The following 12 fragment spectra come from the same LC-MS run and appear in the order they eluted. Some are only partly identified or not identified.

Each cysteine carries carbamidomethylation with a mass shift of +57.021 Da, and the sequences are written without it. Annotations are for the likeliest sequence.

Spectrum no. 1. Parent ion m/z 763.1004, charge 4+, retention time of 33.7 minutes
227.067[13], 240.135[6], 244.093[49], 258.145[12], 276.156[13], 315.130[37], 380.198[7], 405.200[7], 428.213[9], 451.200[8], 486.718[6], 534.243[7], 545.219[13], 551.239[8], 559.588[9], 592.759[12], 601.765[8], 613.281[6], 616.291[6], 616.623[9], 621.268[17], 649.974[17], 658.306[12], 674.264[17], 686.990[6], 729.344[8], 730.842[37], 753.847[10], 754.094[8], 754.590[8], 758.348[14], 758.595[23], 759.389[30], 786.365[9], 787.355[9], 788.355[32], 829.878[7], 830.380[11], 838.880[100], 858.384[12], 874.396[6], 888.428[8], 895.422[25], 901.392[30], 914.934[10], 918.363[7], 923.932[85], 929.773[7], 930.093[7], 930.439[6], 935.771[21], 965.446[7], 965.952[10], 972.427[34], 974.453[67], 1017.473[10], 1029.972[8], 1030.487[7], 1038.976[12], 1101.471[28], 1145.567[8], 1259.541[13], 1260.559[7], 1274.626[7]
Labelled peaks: no ion series assigned
Interpretation: unknown

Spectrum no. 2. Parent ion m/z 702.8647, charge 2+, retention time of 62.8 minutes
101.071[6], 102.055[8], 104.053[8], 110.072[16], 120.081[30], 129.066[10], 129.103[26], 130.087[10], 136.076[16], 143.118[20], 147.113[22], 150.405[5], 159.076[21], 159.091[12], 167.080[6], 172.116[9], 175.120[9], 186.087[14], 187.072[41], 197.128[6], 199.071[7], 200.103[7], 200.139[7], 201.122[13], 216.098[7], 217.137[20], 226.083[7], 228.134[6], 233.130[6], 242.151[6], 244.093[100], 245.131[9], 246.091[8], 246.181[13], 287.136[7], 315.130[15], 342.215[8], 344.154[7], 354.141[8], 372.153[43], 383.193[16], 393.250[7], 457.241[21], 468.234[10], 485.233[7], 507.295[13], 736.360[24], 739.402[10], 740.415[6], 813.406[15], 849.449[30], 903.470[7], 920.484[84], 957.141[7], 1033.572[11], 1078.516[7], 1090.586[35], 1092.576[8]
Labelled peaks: 147.113 (y1) | 246.181 (y2) | 393.250 (y3) | 507.295 (y4) | 736.360 (y6) | 849.449 (y7) | 920.484 (y8) | 1033.572 (y9) | 1090.586 (y10) | 187.072 (b2) | 244.093 (b3) | 315.130 (b4) | 372.153 (b5) | 485.233 (b6) | 129.103 (y1-H2O) | 130.087 (y1-NH3) | 903.470 (y8-NH3) | 226.083 (b3-H2O) | 354.141 (b5-H2O) | 159.076 (a2) | 216.098 (a3) | 287.136 (a4) | 344.154 (a5) | 457.241 (a6) | 101.071 (int AG-CO) | 129.066 (int AG) | 186.087 (int GAG) | 200.103 (int AGA) | 200.139 (int LN-CO) | 228.134 (int LN) | 242.151 (int AGI) | 120.081 (Imm-F)
Interpretation: DAGAGIALNDNFVK
Match confidence: 0.99

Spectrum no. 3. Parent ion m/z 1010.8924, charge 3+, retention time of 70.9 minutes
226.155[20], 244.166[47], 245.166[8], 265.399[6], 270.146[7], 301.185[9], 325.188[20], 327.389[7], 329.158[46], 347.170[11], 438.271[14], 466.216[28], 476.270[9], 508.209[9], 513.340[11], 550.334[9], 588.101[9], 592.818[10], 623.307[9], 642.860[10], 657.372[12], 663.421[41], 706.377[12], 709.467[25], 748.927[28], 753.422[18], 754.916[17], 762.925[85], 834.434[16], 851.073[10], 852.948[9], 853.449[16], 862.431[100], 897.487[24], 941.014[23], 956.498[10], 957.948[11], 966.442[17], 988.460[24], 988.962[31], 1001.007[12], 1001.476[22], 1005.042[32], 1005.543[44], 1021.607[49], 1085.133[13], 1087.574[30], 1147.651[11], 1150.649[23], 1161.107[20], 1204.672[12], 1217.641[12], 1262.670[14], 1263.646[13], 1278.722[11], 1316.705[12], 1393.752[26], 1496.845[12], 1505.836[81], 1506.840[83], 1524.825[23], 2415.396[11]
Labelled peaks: 244.166 (y2) | 513.340 (y5) | 709.467 (y7) | 1021.607 (y10) | 1505.836 (y15) | 753.422 (y15^2) | 329.158 (b3) | 466.216 (b4) | 862.431 (b7) | 1087.574 (b9) | 592.818 (b10^2) | 706.377 (b12^2) | 1524.825 (b13) | 762.925 (b13^2) | 897.487 (b16^2) | 941.014 (b17^2) | 1005.042 (b18^2) | 1161.107 (b21^2) | 1393.752 (b26^2) | 226.155 (y2-H2O) | 1506.840 (b13-H2O) | 834.434 (a7) | 1496.845 (a13) | 270.146 (int PAT) | 325.188 (int PVQ) | 438.271 (int PVQI) | 550.334 (int PKPVQ) | 663.421 (int PKPVQI) | 1005.543 (b18^2 M+1)
Interpretation: RGDHPWIPKPVQIPATSQPSQPVLGVPK as its M+1 isotope
Match confidence: 0.90

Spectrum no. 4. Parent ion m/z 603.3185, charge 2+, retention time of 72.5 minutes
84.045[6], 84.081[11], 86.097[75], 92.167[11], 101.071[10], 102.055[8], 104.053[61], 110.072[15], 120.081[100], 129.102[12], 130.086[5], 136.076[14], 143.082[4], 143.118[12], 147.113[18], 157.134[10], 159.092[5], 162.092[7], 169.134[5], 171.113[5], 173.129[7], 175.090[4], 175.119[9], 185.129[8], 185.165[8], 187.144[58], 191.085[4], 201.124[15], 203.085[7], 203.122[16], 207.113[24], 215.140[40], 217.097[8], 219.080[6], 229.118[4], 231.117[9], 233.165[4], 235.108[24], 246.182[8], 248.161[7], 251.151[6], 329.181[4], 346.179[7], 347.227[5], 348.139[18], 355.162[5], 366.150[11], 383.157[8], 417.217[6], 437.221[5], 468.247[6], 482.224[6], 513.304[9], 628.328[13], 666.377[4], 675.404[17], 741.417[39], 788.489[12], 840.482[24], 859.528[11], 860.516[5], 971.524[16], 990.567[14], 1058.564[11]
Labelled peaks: 147.113 (y1) | 246.182 (y2) | 513.304 (y5) | 628.328 (y6) | 741.417 (y7) | 840.482 (y8) | 971.524 (y9) | 1058.564 (y10) | 235.108 (b2) | 366.150 (b3) | 129.102 (y1-H2O) | 130.086 (y1-NH3) | 217.097 (b2-H2O) | 348.139 (b3-H2O) | 207.113 (a2) | 143.118 (int GI-CO) | 171.113 (int GI) | 191.085 (int SM-CO) | 201.124 (int ID-CO) | 203.122 (int MV-CO) | 219.080 (int SM) | 229.118 (int ID) | 231.117 (int MV) | 383.157 (int IDN[Ammonia-loss]G) | 84.081 (Imm-K-NH3) | 86.097 (Imm-L/I) | 104.053 (Imm-M) | 120.081 (Imm-F)
Interpretation: FSMVIDN[Ammonia-loss]GIVK
Match confidence: 0.70

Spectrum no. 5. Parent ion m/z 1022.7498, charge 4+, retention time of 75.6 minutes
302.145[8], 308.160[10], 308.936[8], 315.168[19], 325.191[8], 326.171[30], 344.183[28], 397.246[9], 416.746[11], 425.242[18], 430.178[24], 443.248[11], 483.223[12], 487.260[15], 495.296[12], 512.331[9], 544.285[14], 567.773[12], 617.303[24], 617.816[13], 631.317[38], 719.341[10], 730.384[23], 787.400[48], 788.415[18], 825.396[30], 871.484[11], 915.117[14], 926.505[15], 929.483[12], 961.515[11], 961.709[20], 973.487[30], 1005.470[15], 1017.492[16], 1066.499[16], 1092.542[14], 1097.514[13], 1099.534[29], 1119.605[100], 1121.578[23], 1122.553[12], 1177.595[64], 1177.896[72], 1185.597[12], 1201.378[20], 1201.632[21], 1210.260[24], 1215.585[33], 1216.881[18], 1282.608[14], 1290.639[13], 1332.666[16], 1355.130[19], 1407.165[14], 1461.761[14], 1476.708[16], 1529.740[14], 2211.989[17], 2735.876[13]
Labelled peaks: 487.260 (y4) | 631.317 (y6) | 730.384 (y7) | 787.400 (y8) | 973.487 (y9) | 1099.534 (y20^2) | 1407.165 (y25^2) | 1177.896 (y33^3) | 1282.608 (y36^3) | 344.183 (b3) | 443.248 (b4) | 326.171 (b3-H2O) | 425.242 (b4-H2O) | 315.168 (int TVN) | 483.223 (int PAAAGD)
Interpretation: ELTVNPAAAGDVHPIMHHPPSQ[Deamidated]IDDLETQWGVGSSPQR
Match confidence: 0.35
Other contenders: ELTVNPAAAGDVHPIMHHPPSQIDDLETQ[Deamidated]WGVGSSPQR, 0.30; ELTVNPAAAGDVHPIMHHPPSQIDDLETQWGVGSSPQR as its M+1 isotope, 0.10

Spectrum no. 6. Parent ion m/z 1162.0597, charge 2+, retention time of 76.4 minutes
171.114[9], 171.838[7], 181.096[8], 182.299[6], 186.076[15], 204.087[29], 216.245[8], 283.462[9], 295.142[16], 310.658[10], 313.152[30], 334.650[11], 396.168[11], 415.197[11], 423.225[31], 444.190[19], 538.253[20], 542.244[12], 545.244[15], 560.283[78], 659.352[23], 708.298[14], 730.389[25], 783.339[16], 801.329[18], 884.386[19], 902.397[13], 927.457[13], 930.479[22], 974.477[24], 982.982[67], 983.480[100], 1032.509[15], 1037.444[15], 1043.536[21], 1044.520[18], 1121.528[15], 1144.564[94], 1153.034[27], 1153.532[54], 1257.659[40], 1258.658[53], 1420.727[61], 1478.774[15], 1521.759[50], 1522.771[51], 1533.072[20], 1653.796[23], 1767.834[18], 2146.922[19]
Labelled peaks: 423.225 (y3) | 560.283 (y4) | 659.352 (y5) | 730.389 (y6) | 1043.536 (y9) | 1144.564 (y10) | 1257.659 (y11) | 1420.727 (y12) | 1521.759 (y13) | 982.982 (y17^2) | 902.397 (b8) | 974.477 (y17-NH3^2) | 538.253 (b5-H2O) | 783.339 (b7-H2O) | 884.386 (b8-H2O) | 1153.034 (parent-NH3^2) | 171.114 (int AV) | 295.142 (int PTN-H2O) | 313.152 (int PTN) | 415.197 (int TNQA) | 444.190 (int PTNM) | 983.480 (y17^2 M+1) | 1153.532 (parent-NH3^2 M+1) | 1258.658 (y11 M+1) | 1522.771 (y13 M+1)
Interpretation: ELDPTNMTYITNQAAVHFEK as its M+1 isotope
Match confidence: 0.90

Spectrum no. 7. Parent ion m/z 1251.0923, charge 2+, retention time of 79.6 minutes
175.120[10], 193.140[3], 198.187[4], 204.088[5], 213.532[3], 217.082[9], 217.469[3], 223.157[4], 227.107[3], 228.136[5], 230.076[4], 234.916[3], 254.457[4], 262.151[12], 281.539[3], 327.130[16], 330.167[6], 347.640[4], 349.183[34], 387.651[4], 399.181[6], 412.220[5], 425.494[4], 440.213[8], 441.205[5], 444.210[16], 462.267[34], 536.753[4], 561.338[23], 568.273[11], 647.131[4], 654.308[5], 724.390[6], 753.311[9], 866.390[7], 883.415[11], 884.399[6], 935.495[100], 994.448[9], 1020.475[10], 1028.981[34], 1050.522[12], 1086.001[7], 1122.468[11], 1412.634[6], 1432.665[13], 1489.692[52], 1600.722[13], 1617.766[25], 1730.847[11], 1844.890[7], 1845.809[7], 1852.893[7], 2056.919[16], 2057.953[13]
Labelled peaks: 175.120 (y1) | 262.151 (y2) | 349.183 (y3) | 462.267 (y4) | 561.338 (y5) | 935.495 (y8) | 1050.522 (y9) | 2057.953 (y19) | 217.082 (b2) | 330.167 (b3) | 444.210 (b4) | 883.415 (b8) | 994.448 (b9) | 1432.665 (y13-H2O) | 1489.692 (y14-H2O) | 1600.722 (y15-H2O) | 1020.475 (y19-H2O^2) | 753.311 (b7-NH3) | 866.390 (b8-NH3) | 228.136 (int LN) | 230.076 (int DN) | 327.130 (int NPD) | 440.213 (int DLNP)
Interpretation: TDLNPDNLQ[Ammonia-loss]GGDDLDPNYVLSSR
Match confidence: 0.60
Other contenders: TDLNPDN[Ammonia-loss]LQGGDDLDPNYVLSSR, 0.10
Same sequence; the site is what is uncertain.

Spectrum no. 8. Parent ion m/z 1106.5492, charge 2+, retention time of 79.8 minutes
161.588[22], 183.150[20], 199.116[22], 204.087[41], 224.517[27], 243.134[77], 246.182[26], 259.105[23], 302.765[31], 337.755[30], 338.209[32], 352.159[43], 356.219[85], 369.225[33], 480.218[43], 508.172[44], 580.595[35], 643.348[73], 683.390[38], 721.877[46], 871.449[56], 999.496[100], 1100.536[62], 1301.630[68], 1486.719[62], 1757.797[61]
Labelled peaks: 246.182 (y2) | 871.449 (y7) | 1301.630 (y11) | 1486.719 (y13) | 243.134 (b2) | 356.219 (b3) | 338.209 (b3-H2O)
Interpretation: EILVGDVGQTVDDP[Oxidation]YTTFVK
Match confidence: 0.35

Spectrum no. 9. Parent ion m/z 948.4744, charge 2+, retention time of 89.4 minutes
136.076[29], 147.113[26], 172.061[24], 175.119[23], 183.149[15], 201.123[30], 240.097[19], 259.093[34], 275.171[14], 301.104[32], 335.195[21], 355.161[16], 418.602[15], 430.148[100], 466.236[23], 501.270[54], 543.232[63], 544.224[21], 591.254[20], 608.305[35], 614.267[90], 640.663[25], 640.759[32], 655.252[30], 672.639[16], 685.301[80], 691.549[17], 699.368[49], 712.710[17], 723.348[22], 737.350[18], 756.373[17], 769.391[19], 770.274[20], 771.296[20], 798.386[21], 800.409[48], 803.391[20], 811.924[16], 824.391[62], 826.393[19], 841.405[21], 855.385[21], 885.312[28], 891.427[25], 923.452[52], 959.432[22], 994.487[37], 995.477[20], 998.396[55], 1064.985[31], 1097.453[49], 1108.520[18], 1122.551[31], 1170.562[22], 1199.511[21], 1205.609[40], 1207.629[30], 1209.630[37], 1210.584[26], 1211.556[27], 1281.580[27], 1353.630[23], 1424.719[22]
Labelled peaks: 147.113 (y1) | 335.195 (y3) | 466.236 (y4) | 608.305 (y6) | 723.348 (y7) | 824.391 (y8) | 923.452 (y9) | 994.487 (y10) | 1122.551 (y11)
Interpretation: SFPISLEQAVTDAAMTSK
Match confidence: 0.99

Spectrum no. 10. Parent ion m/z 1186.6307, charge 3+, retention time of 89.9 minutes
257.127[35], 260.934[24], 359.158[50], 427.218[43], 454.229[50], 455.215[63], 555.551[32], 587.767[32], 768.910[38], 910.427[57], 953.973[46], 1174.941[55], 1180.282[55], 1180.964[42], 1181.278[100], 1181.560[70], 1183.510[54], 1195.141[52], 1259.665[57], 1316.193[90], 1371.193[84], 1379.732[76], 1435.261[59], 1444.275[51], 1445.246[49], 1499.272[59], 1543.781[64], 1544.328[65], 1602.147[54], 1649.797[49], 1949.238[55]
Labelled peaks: no ion series assigned
Interpretation: no confident match

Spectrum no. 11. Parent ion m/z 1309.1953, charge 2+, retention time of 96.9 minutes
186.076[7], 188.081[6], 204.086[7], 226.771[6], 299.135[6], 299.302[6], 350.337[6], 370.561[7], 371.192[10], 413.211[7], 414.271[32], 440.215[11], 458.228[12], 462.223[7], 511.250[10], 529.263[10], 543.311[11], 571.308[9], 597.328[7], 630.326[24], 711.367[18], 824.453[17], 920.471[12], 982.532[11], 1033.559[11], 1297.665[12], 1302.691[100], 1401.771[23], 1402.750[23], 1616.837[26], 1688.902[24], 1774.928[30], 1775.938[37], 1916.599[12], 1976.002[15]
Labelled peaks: 414.271 (y4) | 543.311 (y5) | 920.471 (y8) | 1033.559 (y9) | 1302.691 (y12) | 1401.771 (y13) | 1616.837 (y15) | 1774.928 (y17) | 458.228 (b5) | 571.308 (b6) | 440.215 (b5-H2O) | 711.367 (b8-H2O) | 824.453 (b9-H2O) | 982.532 (b11-H2O) | 1297.665 (b14-NH3) | 371.192 (int AGEL) | 1775.938 (y17 M+1)
Interpretation: LSAGELASLSASQVPTALTFEEPVAK as its M+1 isotope
Match confidence: 0.90

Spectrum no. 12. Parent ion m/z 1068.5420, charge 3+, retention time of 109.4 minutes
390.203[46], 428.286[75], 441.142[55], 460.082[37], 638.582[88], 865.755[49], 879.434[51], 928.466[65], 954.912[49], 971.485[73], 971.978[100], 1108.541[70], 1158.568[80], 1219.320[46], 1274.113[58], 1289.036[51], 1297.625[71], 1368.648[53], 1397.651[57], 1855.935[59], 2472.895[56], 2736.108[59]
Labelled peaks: 428.286 (y4) | 1397.651 (y12) | 1855.935 (y16) | 928.466 (y16^2) | 971.978 (y17^2) | 1108.541 (y19^2) | 1158.568 (b20^2) | 390.203 (int EFL)
Interpretation: LVGEFLEVTCISPTFICDHPQ[Deamidated]IMSPLAK
Match confidence: 0.50

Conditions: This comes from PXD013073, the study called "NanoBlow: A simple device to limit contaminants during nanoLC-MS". The material is from Mus musculus. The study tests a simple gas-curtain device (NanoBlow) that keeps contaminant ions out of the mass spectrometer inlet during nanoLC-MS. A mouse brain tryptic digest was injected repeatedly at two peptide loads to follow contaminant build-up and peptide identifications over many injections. The sample: material: brain tryptic digest; dose: 100 ng peptide injected. Cleavage enzyme: trypsin. The peptide ions were fragmented by HCD; the mass spectrometer was Q Exactive.